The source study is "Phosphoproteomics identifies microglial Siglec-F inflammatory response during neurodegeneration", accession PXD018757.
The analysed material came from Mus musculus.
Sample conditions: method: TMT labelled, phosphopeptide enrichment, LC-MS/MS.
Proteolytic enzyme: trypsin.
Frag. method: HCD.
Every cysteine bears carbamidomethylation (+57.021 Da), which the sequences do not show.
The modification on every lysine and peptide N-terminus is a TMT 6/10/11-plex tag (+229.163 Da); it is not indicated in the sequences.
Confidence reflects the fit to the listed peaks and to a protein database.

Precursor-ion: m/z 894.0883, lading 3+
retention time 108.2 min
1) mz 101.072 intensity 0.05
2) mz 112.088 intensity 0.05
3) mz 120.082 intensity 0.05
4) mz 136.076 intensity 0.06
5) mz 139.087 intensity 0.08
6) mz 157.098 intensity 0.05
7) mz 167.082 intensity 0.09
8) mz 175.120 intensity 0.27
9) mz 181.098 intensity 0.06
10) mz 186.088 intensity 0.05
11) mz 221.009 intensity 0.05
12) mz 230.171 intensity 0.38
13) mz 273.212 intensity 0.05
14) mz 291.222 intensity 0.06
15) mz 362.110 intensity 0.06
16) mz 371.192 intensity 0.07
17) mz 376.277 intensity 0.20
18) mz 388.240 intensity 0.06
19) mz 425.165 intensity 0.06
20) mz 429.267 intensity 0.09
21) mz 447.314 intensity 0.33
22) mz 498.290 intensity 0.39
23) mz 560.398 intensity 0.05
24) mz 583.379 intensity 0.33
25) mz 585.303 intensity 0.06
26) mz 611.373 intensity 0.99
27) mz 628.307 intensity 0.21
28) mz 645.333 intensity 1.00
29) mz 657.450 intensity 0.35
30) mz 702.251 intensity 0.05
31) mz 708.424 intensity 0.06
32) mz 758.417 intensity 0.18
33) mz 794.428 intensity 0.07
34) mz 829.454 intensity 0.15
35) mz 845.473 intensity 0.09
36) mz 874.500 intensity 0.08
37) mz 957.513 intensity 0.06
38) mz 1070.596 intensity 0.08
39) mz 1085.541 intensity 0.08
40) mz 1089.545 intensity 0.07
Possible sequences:
1) AQS(+79.97)LPPS(+79.97)PENAELQAIPGSQTR [good, 90%]
Chemical formula: C105[13C]4H181N30[15N]O43P2 | Theoretical neutral mass: 2679.2509 Da | Explained intensity: 65% | Backbone bonds with an ion: 7 of 21 | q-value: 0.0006 | From protein: Metal transporter CNNM3 (Cnnm3, Q32NY4) | Location: 661-682 | Species: Mus musculus | Measured neutral mass: 2679.243 Da | Order taken from the database: A1-Q2, S3-E12, P17-T21
Interpreted peaks: y6+ = 645.333, b4-H3PO4+ = 611.373, b3-H3PO4+ = 498.290, tag ion = 230.171, y1+ = 175.120, y6-NH3+ = 628.307, y7+ = 758.417, y8+ = 829.454, b2+ = 429.267, y10+ = 1070.596, internal ELQ = 371.192, b5-H3PO4+ = 708.424, y9+ = 957.513, internal PPS(+79.97) = 362.110, a1+ = 273.212, internal PPS(+79.97)PEN = 702.251, internal NA = 186.088, imm Q = 101.072, imm R-NH3 = 112.088